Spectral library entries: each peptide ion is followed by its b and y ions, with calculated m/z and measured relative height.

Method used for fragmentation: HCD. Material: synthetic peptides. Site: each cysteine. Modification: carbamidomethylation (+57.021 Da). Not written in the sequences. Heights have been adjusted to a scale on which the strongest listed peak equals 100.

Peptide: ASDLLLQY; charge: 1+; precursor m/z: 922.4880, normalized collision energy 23
| 274.103 | 4 | <b3>
| 310.140 | 15 | <y2>
| 387.187 | 26 | <b4>
| 423.224 | 23 | <y3>
| 500.271 | 87 | <b5>
| 536.308 | 8 | <y4>
| 613.356 | 100 | <b6>
| 649.392 | 2 | <y5>
| 741.414 | 59 | <b7>

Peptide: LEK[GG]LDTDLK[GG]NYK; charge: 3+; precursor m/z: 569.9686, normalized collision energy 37
| 147.113 | 42 | <y1>
| 243.134 | 37 | <b2>
| 310.176 | 46 | <y2>
| 390.224 | 8 | <y5++>
| 424.219 | 98 | <y3>
| 485.272 | 55 | <b3>
| 498.261 | 3 | <y7++>
| 598.356 | 15 | <b4>
| 666.357 | 100 | <y4>
| 713.383 | 13 | <b5>
| 733.386 | 5 | <y10++>
| 779.441 | 49 | <y5>
| 797.907 | 2 | <y11++>
| 814.430 | 4 | <b6>
| 894.468 | 30 | <y6>
| 929.457 | 16 | <b7>
| 995.516 | 21 | <y7>
| 1042.542 | 6 | <b8>
| 1110.543 | 37 | <y8>
| 1223.627 | 17 | <y9>

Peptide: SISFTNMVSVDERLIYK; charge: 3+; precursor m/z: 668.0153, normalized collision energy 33
| 147.113 | 41 | <y1>
| 201.123 | 80 | <b2>
| 288.155 | 14 | <b3>
| 310.176 | 36 | <y2>
| 561.811 | 16 | <y9++>
| 611.346 | 19 | <y10++>
| 676.866 | 13 | <y11++>
| 692.445 | 7 | <y5>
| 733.887 | 13 | <y12++>
| 784.411 | 46 | <y13++>
| 821.488 | 40 | <y6>
| 857.945 | 13 | <y14++>
| 901.461 | 79 | <y15++>
| 936.515 | 30 | <y7>
| 1035.583 | 16 | <y8>
| 1122.615 | 100 | <y9>
| 1221.684 | 59 | <y10>
| 1352.724 | 17 | <y11>
| 1466.767 | 11 | <y12>
| 1567.815 | 7 | <y13>

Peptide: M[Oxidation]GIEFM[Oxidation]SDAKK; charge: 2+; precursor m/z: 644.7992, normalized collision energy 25
| 147.113 | 31 | <y1>
| 205.064 | 31 | <b2>
| 318.148 | 88 | <b3>
| 346.245 | 25 | <y3>
| 447.191 | 19 | <b4>
| 542.771 | 12 | <y9++>
| 548.304 | 12 | <y5>
| 594.259 | 12 | <b5>
| 695.339 | 19 | <y6>
| 842.408 | 50 | <y7>
| 971.450 | 100 | <y8>
| 1084.534 | 12 | <y9>
| 1141.556 | 12 | <y10>

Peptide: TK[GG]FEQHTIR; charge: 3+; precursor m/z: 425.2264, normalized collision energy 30
| 175.119 | 18 | <y1>
| 263.658 | 14 | <y4++>
| 288.203 | 11 | <y2>
| 327.688 | 7 | <y5++>
| 344.193 | 6 | <b2>
| 374.685 | 3 | <b5++>
| 389.251 | 45 | <y3>
| 392.209 | 12 | <y6++>
| 443.214 | 1 | <b6++>
| 465.743 | 100 | <y7++>
| 491.261 | 3 | <b3>
| 526.310 | 34 | <y4>
| 550.280 | 1 | <b8++>
| 586.812 | 12 | <y8++>
| 620.304 | 3 | <b4>
| 654.368 | 26 | <y5>
| 748.362 | 2 | <b5>
| 783.411 | 17 | <y6>
| 930.479 | 18 | <y7>

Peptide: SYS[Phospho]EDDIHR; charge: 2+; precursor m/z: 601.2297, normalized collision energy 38
| 175.119 | 100 | <y1>
| 251.103 | 29 | <b2>
| 270.648 | 6 | <y4++>
| 312.178 | 63 | <y2>
| 328.162 | 8 | <y5++>
| 418.101 | 3 | <b3>
| 425.262 | 78 | <y3>
| 540.289 | 77 | <y4>
| 655.316 | 100 | <y5>
| 784.358 | 53 | <y6>
| 951.357 | 11 | <y7>

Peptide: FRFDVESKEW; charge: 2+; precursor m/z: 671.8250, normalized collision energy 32
| 205.097 | 26 | <y1>
| 304.177 | 7 | <b2>
| 334.140 | 6 | <y2>
| 397.695 | 2 | <b6++>
| 462.235 | 4 | <y3>
| 505.259 | 3 | <b8++>
| 549.267 | 10 | <y4>
| 566.272 | 36 | <b4>
| 569.780 | 100 | <b9++>
| 665.341 | 21 | <b5>
| 678.309 | 3 | <y5>
| 794.383 | 82 | <b6>
| 881.415 | 58 | <b7>
| 1009.510 | 84 | <b8>
| 1138.553 | 17 | <b9>